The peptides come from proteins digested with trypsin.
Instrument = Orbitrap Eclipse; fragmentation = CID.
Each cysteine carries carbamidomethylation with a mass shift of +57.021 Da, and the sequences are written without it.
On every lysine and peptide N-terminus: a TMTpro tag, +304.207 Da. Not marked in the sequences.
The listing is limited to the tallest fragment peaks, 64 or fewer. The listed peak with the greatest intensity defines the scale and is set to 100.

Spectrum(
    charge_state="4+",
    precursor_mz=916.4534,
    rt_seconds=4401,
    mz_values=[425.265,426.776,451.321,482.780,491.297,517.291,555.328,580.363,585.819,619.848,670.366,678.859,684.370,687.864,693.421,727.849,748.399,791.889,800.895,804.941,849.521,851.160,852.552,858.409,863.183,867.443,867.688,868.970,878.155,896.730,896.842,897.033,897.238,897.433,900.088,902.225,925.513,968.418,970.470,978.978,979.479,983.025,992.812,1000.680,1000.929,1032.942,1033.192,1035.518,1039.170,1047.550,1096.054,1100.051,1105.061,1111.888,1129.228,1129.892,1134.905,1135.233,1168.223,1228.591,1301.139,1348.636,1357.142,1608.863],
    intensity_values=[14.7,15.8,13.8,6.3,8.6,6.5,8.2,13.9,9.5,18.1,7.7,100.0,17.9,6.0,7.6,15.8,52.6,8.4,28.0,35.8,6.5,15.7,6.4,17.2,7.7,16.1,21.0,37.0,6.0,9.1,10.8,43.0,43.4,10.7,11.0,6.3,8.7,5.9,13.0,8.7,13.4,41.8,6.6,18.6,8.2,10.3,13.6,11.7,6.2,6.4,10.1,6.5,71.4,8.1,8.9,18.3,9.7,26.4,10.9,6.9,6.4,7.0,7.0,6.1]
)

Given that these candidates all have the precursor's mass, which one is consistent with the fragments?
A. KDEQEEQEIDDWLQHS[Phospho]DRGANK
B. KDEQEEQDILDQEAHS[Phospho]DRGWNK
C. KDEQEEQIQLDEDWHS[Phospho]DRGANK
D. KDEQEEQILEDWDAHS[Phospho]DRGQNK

Answer: C
In terms of matched b and y ions, the counts are 12 for A, 12 for B, 20 for C and 11 for D.

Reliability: almost certain
Fragment matches: 425.265 y5++, 426.776 b2++, 451.321 y1, 482.780 y6++, 491.297 b3++, 517.291 y7-H3PO4++, 555.328 b4++, 585.819 y8-H3PO4++, 619.848 b5++, 678.859 y9-H3PO4++, 684.370 b6++, 693.421 y4, 727.849 y9++, 748.399 b7++, 800.895 y11-H3PO4++, 804.941 b8++, 849.521 y5, 852.552 b2, 858.409 y12-H3PO4++, 868.970 b9++, 925.513 b10++, 978.978 y14-H3PO4++, 979.479 y14-H3PO4++ isotope, 983.025 b11++, 1035.518 y15-H3PO4++, 1047.550 b12++, 1096.054 b13-H2O++, 1105.061 b13++, 1228.591 y18-H3PO4++, 1301.139 b16-H3PO4++, 1357.142 y20-H3PO4++, 1608.863 b8